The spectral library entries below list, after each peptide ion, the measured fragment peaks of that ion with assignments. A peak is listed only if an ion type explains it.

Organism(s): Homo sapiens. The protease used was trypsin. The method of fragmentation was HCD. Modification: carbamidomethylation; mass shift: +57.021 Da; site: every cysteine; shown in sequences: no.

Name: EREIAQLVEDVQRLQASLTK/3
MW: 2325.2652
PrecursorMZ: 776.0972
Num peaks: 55
230.1499 130 y(2)-H2O
248.1602 467 y(2)
269.1237 70 b(2)-NH3
286.1506 34 b(2)
361.2457 104 y(3)
364.1891 66 b(6)²⁺
398.1669 32 b(3)-NH3
420.7317 96 b(7)²⁺
448.2755 117 y(4)
470.2688 60 b(8)²⁺
519.3124 129 y(5)
572.3467 411 y(10)²⁺
592.3061 35 b(10)²⁺
599.3173 30 b(5)
629.8576 120 y(11)²⁺
647.3780 30 y(6)
694.3756 25 y(12)²⁺
727.3762 293 b(6)
733.0840 269 y(19)³⁺
770.0955 573 p-H2O³⁺
770.4261 999 p-NH3³⁺
783.9104 142 b(13)²⁺
800.4580 26 y(14)²⁺
800.9602 32 y(14)²⁺ isotope
812.4650 34 a(7)
840.4576 441 b(7)
864.4851 27 y(15)²⁺
895.9793 61 b(15)-NH3²⁺
899.5181 34 y(8)-NH3
900.0040 86 y(16)²⁺
904.4902 203 b(15)²⁺
930.9940 33 b(16)-H2O²⁺
939.5156 109 b(8)
940.0069 223 b(16)²⁺
940.5125 312 b(16)²⁺ isotope
956.5501 35 y(17)²⁺
957.0433 59 y(17)²⁺ isotope
974.5118 295 b(17)-H2O²⁺
983.5272 445 b(17)²⁺
1021.0731 91 y(18)²⁺
1031.0604 112 b(18)-H2O²⁺
1031.5646 167 b(18)-NH3²⁺
1040.0636 636 b(18)²⁺
1044.6082 97 y(9)
1068.5763 369 b(9)
1081.5820 166 b(19)-H2O²⁺
1090.5908 449 b(19)²⁺
1165.5864 98 b(10)-H2O
1166.5724 65 b(10)-NH3
1183.5968 563 b(10)
1241.6655 31 y(11)-NH3
1258.7197 55 y(11)
1259.7129 57 y(11) isotope
1282.6553 33 b(11)
1387.7578 136 y(12)
Match confidence: 99%

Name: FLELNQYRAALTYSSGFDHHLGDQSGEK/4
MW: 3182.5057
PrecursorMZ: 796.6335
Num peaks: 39
233.1649 999 a(2)
243.1340 45 internal LE
261.1597 439 b(2)
275.1251 41 internal HH
333.1783 59 y(3)
390.2027 238 b(3)
420.2072 86 y(4)
485.7365 66 y(9)²⁺
503.2873 39 b(4)
524.2693 36 b(8)-NH3²⁺
531.2424 66 y(5)-NH3
548.2685 176 y(5)
554.2626 262 y(10)²⁺
568.2981 59 b(9)²⁺
603.8159 38 b(10)²⁺
663.2901 38 y(6)
713.8229 64 y(13)²⁺
720.3157 259 y(7)
757.3364 129 y(14)²⁺
791.8491 39 y(15)-H2O²⁺
800.8503 197 y(15)²⁺
813.7153 52 y(22)³⁺
833.3997 345 y(8)
856.4045 84 y(23)³⁺
873.3885 45 y(16)-H2O²⁺
882.3857 162 y(16)²⁺
894.4181 199 y(24)³⁺
924.4041 39 y(17)-NH3²⁺
932.1181 252 y(25)³⁺
970.4586 355 y(9)
975.1343 633 y(26)³⁺
989.4531 73 y(18)²⁺
1012.8292 124 y(27)³⁺
1107.5203 106 y(10)
1206.6274 103 b(10)
1222.5521 43 y(11)
1319.7070 44 b(11)
1426.6384 47 y(13)
1513.6614 40 y(14)
Match confidence: 99%